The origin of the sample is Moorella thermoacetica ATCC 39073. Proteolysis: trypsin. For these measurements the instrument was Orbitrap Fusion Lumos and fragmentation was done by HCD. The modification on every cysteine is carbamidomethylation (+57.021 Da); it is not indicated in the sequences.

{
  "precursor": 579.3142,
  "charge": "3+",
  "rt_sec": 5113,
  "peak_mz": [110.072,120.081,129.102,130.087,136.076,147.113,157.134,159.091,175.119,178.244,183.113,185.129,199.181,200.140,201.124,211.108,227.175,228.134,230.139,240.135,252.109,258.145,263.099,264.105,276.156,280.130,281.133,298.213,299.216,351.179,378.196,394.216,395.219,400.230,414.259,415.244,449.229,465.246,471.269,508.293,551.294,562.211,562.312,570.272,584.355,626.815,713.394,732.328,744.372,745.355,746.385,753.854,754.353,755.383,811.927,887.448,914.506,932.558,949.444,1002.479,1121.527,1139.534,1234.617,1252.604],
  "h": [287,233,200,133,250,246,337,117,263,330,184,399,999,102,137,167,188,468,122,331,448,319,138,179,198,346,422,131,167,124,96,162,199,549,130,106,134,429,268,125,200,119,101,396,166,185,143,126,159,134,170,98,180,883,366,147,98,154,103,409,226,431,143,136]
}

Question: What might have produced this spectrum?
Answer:
#1 IIGSILHDYYTAIEK [secure, 99%]

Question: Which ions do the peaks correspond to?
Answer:
m/z 147.113: y1 +K
m/z 276.156: y2 +E
m/z 887.448: y7
m/z 1002.479: y8 +D
m/z 1139.534: y9 +H
m/z 570.272: y9²⁺
m/z 626.815: y10²⁺ +L
m/z 755.383: y13²⁺ +GSI
m/z 811.927: y14²⁺ +I
m/z 227.175: b2 +II
m/z 129.102: y1-H2O
m/z 130.087: y1-NH3
m/z 258.145: y2-H2O
m/z 1121.527: y9-H2O
m/z 1234.617: y10-H2O
m/z 746.385: y13-H2O²⁺
m/z 199.181: a2
m/z 110.072: imm. H
m/z 136.076: imm. Y

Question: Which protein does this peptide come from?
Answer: HepT-like domain-containing protein (Moth_2318, Q2RG34), residues 54 to 68; it is shared, with other genes numbering 3.

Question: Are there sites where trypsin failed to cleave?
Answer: Zero missed sites.

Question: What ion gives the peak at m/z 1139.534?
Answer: At m/z 1139.534 the ion is y9, which denotes the last 9 residues (HDYYTAIEK), charge 1+.

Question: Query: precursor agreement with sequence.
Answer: Taking 579.3137 as the calculated m/z, the error equals +0.9 ppm.